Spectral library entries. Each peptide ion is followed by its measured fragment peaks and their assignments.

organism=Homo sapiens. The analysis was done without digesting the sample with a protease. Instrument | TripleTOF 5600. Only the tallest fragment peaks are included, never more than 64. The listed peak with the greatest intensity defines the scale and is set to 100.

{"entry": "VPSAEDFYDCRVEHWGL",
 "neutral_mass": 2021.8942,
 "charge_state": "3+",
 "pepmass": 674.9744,
 "mzs": [519.26, 1826.77, 1734.87, 1825.77, 999.40, 641.96, 2022.60, 1668.74, 288.13, 2470.35, 1249.59, 1175.60, 695.89, 769.34, 642.28, 357.18, 1315.55, 387.14, 259.12, 1028.46, 962.42, 902.57, 901.58, 775.35, 715.38, 645.27, 2437.59, 1452.60, 375.21, 1277.60, 1114.53, 1054.60, 1024.44, 1357.64, 870.37, 766.33, 664.33, 760.36, 2236.16, 690.34, 660.34, 630.27, 1907.95, 333.16, 317.17, 313.14, 1716.85, 291.12, 1522.88, 450.20, 1469.67, 1424.63, 1412.60, 1405.72, 1365.53, 391.33, 1207.47, 828.30, 1164.46, 2002.95, 1050.51, 802.32, 1013.54, 1009.48],
 "intensities": [100, 98, 98, 79, 69, 67, 60, 60, 50, 43, 41, 41, 37, 36, 36, 35, 35, 34, 34, 33, 32, 32, 32, 31, 31, 30, 30, 29, 29, 28, 27, 26, 26, 26, 26, 25, 25, 25, 25, 25, 24, 24, 23, 23, 23, 23, 23, 22, 22, 22, 22, 21, 21, 21, 21, 21, 20, 20, 20, 20, 20, 20, 20, 20],
 "label": ["", "y15", "", "", "", "y16^3", "", "y13", "", "", "", "", "", "", "b11^2", "", "", "", "", "", "y16^2", "", "", "", "", "", "", "", "", "y10", "y9", "", "b9", "", "y14^2", "", "", "", "", "", "", "", "", "", "", "", "", "", "", "", "", "y11", "", "", "", "", "", "", "", "", "", "", "", ""]}
How sure: 99%

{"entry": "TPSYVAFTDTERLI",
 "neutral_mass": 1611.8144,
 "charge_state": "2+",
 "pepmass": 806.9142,
 "mzs": [1065.56, 1164.63, 994.52, 847.46, 1414.73, 631.38, 449.21, 1611.76, 136.07, 268.12, 2129.13, 1039.55, 952.47, 365.13, 357.18, 1327.67, 1612.80, 185.09, 881.41, 171.11, 880.47, 821.37, 746.37, 746.43, 431.20, 621.36, 548.28, 1327.74, 1047.56, 421.19, 421.22, 364.13, 330.14, 845.40, 799.42, 779.32, 295.14, 619.31, 571.28, 569.24, 568.25, 535.27, 530.28, 530.34, 515.21, 501.19, 487.26, 451.24, 433.18, 425.15, 417.19, 397.21, 1064.50, 333.15, 304.13, 279.16, 251.09, 239.16],
 "intensities": [100, 41, 36, 33, 20, 15, 9, 9, 8, 6, 5, 5, 5, 5, 5, 4, 4, 4, 3, 3, 3, 3, 3, 3, 3, 3, 3, 3, 2, 2, 2, 2, 2, 2, 2, 2, 2, 2, 2, 2, 2, 2, 2, 2, 2, 2, 2, 2, 2, 2, 2, 2, 2, 2, 2, 2, 2, 2],
 "label": ["y9", "y10", "y8", "y7", "y12", "y5", "b4", "", "immonium Y", "b3-H2O", "", "", "", "", "", "y11", "", "PS internal", "", "a2", "", "", "", "", "b4-H2O", "", "", "", "y9-H2O", "", "", "", "", "", "", "", "", "b6", "", "", "", "", "", "", "", "", "", "", "", "", "", "", "", "", "", "", "", ""]}
How sure: 99%